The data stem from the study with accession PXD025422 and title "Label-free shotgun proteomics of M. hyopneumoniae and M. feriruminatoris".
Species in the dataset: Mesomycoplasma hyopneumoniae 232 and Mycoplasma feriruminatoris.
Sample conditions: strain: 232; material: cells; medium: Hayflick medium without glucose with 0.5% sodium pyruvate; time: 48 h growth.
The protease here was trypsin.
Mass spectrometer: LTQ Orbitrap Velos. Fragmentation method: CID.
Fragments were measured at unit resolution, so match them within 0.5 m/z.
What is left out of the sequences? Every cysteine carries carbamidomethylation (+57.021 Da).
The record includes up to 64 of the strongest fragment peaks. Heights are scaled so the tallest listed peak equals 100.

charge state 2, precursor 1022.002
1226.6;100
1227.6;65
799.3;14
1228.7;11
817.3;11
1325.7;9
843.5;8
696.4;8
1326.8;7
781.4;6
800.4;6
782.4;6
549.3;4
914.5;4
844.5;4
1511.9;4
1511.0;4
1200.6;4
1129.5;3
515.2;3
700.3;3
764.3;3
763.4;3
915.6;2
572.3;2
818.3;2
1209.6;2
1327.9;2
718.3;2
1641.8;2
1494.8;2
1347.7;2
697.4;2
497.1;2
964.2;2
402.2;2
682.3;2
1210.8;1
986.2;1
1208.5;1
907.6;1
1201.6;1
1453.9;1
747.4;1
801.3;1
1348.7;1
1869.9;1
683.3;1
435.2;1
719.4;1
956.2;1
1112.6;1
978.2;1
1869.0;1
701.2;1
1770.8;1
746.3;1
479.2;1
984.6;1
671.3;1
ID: ETSSQGQVPQSAFFFQVR, 99%
Elemental formula: C91H135N25O29 | Theoretical neutral mass: 2041.9858 Da | Protein match: P146 adhesin like-protein, p97 paralog (p146, Q5ZZM3) | Position in protein: 1252-1269 | Taxon: Mesomycoplasma hyopneumoniae
Labelled peaks: 402.2 y3, 515.2 b5-H2O, 549.3 y4, 572.3 b6-H2O, 696.4 y5, 697.4 y5 isotope, 700.3 b7-H2O, 701.2 b7-H2O isotope, 718.3 b7, 719.4 b7 isotope, 799.3 b8-H2O, 817.3 b8, 818.3 b8 isotope, 843.5 y6, 844.5 y6 isotope, 1200.6 b12, 1201.6 b12 isotope, 1209.6 y10-NH3, 1210.8 y10-NH3 isotope, 1226.6 y10, 1227.6 y10 isotope, 1325.7 y11, 1326.8 y11 isotope, 1511.0 y13, 1511.9 y13 isotope